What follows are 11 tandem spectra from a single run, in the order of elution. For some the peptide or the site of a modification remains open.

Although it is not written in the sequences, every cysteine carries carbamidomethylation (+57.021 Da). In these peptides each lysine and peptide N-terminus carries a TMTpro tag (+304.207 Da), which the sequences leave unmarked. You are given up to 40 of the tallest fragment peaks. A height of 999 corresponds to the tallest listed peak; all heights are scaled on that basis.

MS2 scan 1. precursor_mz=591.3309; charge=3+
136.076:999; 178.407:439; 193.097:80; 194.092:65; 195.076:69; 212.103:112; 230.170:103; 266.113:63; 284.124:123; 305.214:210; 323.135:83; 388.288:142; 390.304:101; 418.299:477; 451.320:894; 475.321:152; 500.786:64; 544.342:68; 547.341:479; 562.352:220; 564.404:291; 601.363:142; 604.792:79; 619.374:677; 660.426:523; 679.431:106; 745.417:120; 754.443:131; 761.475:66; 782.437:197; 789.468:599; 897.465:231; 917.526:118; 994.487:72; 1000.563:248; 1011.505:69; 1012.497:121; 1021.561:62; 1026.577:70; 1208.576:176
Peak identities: y(1)+ +K at 451.320, y(2)+ +I at 564.404, y(3)+ +D at 679.431, b(1)+ +I at 418.299, b(2)+ +G at 475.321, b(3)+ +S at 562.352, b(4)+ +G at 619.374, b(5)+ +Y at 782.437, b(6)+ +D at 897.465, b(7)+ +N[Ammonia-loss] at 994.487, b(9)+ +VD at 1208.576, y(4)-NH3+ at 761.475, b(3)-H2O+ at 544.342, b(4)-H2O+ at 601.363, a(1)+ at 390.304, a(5)+ at 754.443, Y immonium at 136.076, tag ion at 305.214
Best hit: IGSGYDN[Ammonia-loss]VDIK [0.50]; other [0.50]

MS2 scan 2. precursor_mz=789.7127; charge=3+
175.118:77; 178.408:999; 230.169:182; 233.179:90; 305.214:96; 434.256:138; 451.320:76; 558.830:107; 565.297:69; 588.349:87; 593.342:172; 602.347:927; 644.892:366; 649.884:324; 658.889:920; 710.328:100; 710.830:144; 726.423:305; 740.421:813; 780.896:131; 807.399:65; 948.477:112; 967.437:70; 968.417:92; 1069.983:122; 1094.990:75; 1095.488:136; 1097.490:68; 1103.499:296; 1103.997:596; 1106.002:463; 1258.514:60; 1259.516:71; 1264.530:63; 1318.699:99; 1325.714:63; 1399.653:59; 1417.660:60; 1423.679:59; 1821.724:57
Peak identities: y(1)+ +K at 451.320, y(5)+ at 948.477, y(13)++ at 967.437, b(1)+ +E at 434.256, b(2)+ +M at 565.297, b(4)+ +QN at 807.399, tag ion at 305.214
Best hit: EMQNLSFQDCYSSK with a sodium ion in place of a proton (+21.982 Da); the site is not settled [0.40]; other [0.60]

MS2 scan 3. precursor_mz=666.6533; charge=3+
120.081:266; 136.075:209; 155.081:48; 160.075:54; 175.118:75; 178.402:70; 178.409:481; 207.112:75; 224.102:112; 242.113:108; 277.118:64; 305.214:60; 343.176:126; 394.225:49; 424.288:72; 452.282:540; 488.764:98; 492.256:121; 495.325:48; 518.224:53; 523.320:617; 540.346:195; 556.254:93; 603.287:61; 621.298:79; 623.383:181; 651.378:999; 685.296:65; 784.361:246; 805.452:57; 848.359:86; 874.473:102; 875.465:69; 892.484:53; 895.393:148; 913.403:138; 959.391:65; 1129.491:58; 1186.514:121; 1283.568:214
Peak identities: y(1)+ +R at 175.118, y(4)+ +YAM[Oxidation] at 556.254, y(5)+ +E at 685.296, y(6)+ +Y at 848.359, y(7)+ +E[Dehydrated] at 959.391, b(1)+ +F at 452.282, b(2)+ +A at 523.320, b(3)+ +Q at 651.378, b(5)+ +PG at 805.452, b(6)+ +S at 892.484, y(4)-CH4SO+ at 492.256, y(5)-CH4SO+ at 621.298, y(6)-CH4SO+ at 784.361, y(7)-CH4SO+ at 895.393, y(9)-CH4SO+ at 1129.491, y(10)-CH4SO+ at 1186.514, y(11)-CH4SO+ at 1283.568, b(6)-H2O+ at 874.473, b(6)-NH3+ at 875.465, a(1)+ at 424.288, a(2)+ at 495.325, a(3)+ at 623.383, internal-PG at 155.081, internal-PGS-H2O at 224.102, internal-PGS at 242.113, F immonium at 120.081, Y immonium at 136.075, tag ion at 305.214
Best hit: FAQPGSFE[Dehydrated]YEYAM[Oxidation]R [0.85]; other [0.15]
Modified residues: dehydration on E8 and oxidation on M13
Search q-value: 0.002
Taxon: Homo sapiens

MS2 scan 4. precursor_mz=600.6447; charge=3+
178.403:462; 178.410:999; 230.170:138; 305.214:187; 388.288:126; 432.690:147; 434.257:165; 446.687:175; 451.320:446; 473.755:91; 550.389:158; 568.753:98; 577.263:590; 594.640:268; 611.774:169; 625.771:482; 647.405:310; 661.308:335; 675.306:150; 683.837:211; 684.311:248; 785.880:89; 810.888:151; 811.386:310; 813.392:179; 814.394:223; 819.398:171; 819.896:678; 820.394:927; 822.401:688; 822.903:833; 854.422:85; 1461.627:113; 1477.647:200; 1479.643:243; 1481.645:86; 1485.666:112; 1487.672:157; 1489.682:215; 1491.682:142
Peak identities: no assignments
Best hit: none found

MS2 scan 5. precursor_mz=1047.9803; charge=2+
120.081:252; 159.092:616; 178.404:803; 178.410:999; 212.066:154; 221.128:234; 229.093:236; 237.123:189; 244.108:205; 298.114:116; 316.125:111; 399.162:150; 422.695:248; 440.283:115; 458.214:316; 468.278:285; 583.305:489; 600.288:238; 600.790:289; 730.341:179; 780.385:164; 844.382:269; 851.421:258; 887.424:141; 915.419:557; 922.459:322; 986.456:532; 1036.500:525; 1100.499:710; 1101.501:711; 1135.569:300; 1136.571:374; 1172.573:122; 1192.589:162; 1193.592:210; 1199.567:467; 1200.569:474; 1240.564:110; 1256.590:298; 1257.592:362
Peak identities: y(2)+ +FA at 237.123, b(1)+ +Y at 468.278, b(2)+ +D at 583.305, b(3)+ +M[Oxidation] at 730.341, b(4)+ +N at 844.382, b(5)+ +A at 915.419, b(6)+ +A at 986.456, b(7)+ +N at 1100.499, b(8)+ +V at 1199.567, b(9)+ +G at 1256.590, b(4)-CH4SO+ at 780.385, b(5)-CH4SO+ at 851.421, b(6)-CH4SO+ at 922.459, b(7)-CH4SO+ at 1036.500, b(8)-CH4SO+ at 1135.569, b(9)-CH4SO+ at 1192.589, a(1)+ at 440.283, a(5)+ at 887.424, internal-NNS-H2O at 298.114, internal-NNS at 316.125, F immonium at 120.081, W immonium at 159.092, b(7)+ isotope at 1101.501, b(8)-CH4SO+ isotope at 1136.571, b(9)-CH4SO+ isotope at 1193.592, b(8)+ isotope at 1200.569, b(9)+ isotope at 1257.592
Best hit: YDM[Oxidation]NAANVGWNNSTFA [0.99]
Modified residues: oxidation on M3
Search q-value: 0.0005
Taxon: Homo sapiens

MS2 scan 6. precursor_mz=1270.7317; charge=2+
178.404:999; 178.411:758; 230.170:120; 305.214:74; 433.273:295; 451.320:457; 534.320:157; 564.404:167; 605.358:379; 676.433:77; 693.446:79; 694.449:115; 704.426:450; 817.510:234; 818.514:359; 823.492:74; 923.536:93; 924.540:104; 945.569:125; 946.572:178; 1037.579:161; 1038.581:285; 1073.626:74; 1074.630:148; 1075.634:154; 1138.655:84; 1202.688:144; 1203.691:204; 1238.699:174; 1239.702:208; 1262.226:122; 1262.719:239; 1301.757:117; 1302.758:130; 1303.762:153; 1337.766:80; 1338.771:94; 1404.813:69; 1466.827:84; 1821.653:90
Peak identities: y(1)+ +K at 451.320, y(2)+ +L at 564.404, y(3)+ +E at 693.446, y(5)+ +TE at 923.536, y(6)+ +N at 1037.579, b(1)+ +Q at 433.273, b(2)+ +T at 534.320, b(3)+ +A at 605.358, b(4)+ +V at 704.426, b(5)+ +L at 817.510, b(6)+ +Q at 945.569, b(7)+ +Q at 1073.626, a(4)+ at 676.433, tag ion at 305.214, y(3)+ isotope at 694.449, b(5)+ isotope at 818.514, y(5)+ isotope at 924.540, b(6)+ isotope at 946.572, y(6)+ isotope at 1038.581, b(7)+ isotope at 1074.630, b(7)+ 2nd isotope at 1075.634
Best hit: QTAVLQQQVTVNTEELK picked at isotope +3 [0.98]
Modified residues: only the fixed ones
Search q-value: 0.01
Taxon: Homo sapiens

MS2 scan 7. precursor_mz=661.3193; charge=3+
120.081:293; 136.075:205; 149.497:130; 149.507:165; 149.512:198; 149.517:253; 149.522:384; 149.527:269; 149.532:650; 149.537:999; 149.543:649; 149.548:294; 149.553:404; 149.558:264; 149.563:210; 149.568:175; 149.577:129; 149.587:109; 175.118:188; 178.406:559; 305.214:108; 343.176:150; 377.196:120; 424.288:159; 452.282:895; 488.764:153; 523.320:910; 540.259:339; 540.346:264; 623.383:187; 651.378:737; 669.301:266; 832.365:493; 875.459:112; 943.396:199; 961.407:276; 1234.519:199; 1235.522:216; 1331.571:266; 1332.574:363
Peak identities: y(1)+ +R at 175.118, y(3)+ +AM at 377.196, y(4)+ +Y at 540.259, y(5)+ +E at 669.301, y(6)+ +Y at 832.365, y(7)+ +E at 961.407, y(10)+ +GS[Dehydrated]F at 1234.519, y(11)+ +P at 1331.571, b(1)+ +F at 452.282, b(2)+ +A at 523.320, b(3)+ +Q at 651.378, y(7)-H2O+ at 943.396, a(1)+ at 424.288, a(3)+ at 623.383, F immonium at 120.081, Y immonium at 136.075, tag ion at 305.214, y(10)+ isotope at 1235.522, y(11)+ isotope at 1332.574
Best hit: FAQPGS[Dehydrated]FEYEYAMR [0.65]; FAQPGSFE[Dehydrated]YEYAMR [0.20]; other [0.15]
The site of the modification is ambiguous.
Taxon: Homo sapiens

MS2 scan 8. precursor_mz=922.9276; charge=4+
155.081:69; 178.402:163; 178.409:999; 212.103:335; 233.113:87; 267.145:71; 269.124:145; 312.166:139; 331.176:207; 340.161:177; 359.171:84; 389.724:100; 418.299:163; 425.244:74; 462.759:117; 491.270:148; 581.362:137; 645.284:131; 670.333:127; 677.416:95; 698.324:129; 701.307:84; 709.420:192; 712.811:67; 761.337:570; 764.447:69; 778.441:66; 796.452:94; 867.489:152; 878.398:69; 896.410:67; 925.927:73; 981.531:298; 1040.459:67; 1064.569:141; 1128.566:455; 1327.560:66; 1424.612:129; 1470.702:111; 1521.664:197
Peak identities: y(2)+ +VD at 233.113, y(14)+ at 1327.560, y(15)+ +P at 1424.612, y(16)+ +P at 1521.664, b(1)+ +L at 418.299, b(2)+ +Y at 581.362, b(3)+ +Q at 709.420, b(4)+ +S at 796.452, b(5)+ +A at 867.489, b(7)+ +GG at 981.531, b(8)+ +M[Oxidation] at 1128.566, b(12)+ at 1470.702, b(4)-H2O+ at 778.441, b(8)-CH4SO+ at 1064.569, internal-PGG at 212.103, internal-PGGG at 269.124, internal-PGGGA at 340.161, internal-PGGF at 359.171
Best hit: LYQSAGGM[Oxidation]PGGMPGGFPGGGAPPSGGASSGPTIEEVD + a sodium ion in place of a proton (+21.982 Da) (site open) [0.40]; other [0.60]

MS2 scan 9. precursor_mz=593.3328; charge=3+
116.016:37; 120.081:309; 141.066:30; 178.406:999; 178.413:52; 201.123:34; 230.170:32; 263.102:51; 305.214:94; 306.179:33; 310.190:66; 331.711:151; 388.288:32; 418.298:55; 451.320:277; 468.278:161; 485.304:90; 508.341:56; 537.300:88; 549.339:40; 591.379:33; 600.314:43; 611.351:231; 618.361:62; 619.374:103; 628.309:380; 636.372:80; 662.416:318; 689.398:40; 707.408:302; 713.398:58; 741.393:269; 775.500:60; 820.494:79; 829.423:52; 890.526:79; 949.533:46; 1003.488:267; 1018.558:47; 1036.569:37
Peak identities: y(1)+ +K at 451.320, y(2)+ +G at 508.341, y(3)+ +T[Dehydrated] at 591.379, y(4)+ +A at 662.416, y(4)++ at 331.711, y(5)+ +L at 775.500, y(6)+ +D at 890.526, b(1)+ +Y at 468.278, b(2)+ +C at 628.309, b(3)+ +I at 741.393, b(5)+ +FD at 1003.488, a(2)+ at 600.314, a(3)+ at 713.398, internal-T[Dehydrated]G at 141.066, internal-FD at 263.102, F immonium at 120.081, tag ion at 305.214
Best hit: YCIFDLAT[Dehydrated]GK [0.90]
Modified residues: dehydration on T8
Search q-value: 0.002
Taxon: Homo sapiens

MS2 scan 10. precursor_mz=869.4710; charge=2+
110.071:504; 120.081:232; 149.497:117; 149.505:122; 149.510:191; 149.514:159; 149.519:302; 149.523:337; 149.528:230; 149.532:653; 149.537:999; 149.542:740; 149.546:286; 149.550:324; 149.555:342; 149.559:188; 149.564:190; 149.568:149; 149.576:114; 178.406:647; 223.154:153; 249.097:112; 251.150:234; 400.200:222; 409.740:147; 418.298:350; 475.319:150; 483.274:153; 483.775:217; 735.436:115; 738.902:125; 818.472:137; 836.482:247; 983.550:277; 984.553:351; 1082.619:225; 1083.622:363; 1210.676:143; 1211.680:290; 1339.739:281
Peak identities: y(3)+ +HLM at 400.200, b(1)+ +I at 418.298, b(2)+ +G at 475.319, b(4)+ +PY at 735.436, b(5)+ +T at 836.482, b(6)+ +F at 983.550, b(7)+ +V at 1082.619, b(8)+ +Q at 1210.676, b(5)-H2O+ at 818.472, H immonium at 110.071, F immonium at 120.081
Best hit: IGPYTFVQQHLM [0.99]
Modified residues: only the fixed ones
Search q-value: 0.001
Taxon: Homo sapiens

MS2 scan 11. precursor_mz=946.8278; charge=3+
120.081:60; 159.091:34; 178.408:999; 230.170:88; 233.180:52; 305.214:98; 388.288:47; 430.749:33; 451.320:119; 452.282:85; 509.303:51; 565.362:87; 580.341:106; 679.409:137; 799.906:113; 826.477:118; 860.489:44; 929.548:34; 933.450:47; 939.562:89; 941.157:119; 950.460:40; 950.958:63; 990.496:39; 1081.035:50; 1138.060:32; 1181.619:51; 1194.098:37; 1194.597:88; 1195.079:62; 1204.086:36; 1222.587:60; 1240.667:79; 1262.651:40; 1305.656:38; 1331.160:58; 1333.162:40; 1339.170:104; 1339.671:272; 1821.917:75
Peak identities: y(1)+ +K at 451.320, y(2)+ +N at 565.362, y(5)+ +TGH at 860.489, y(5)++ at 430.749, y(8)+ +GE[Cation:Na]I at 1181.619, y(13)++ at 799.906, y(15)++ +WD at 950.460, y(20)++ at 1194.098, b(1)+ +F at 452.282, b(2)+ +G at 509.303, b(3)+ +A at 580.341, b(4)+ +V at 679.409, b(5)+ +F at 826.477, b(6)+ +L at 939.562, b(8)+ +WD at 1240.667, prec-NH3+++ at 941.157, F immonium at 120.081, W immonium at 159.091, tag ion at 305.214, y(15)++ isotope at 950.958, y(20)++ isotope at 1194.597
Best hit: FGAVFLWDSGSSVGEITGHNK plus a sodium ion in place of a proton (+21.982 Da), site not determined [0.90]
Taxon: Homo sapiens

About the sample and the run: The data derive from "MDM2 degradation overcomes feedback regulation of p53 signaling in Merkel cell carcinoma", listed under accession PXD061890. Taxon: Homo sapiens. Peptides were generated by digestion with trypsin. The fragmentation method was HCD, and the measurements were made on Orbitrap Fusion Lumos.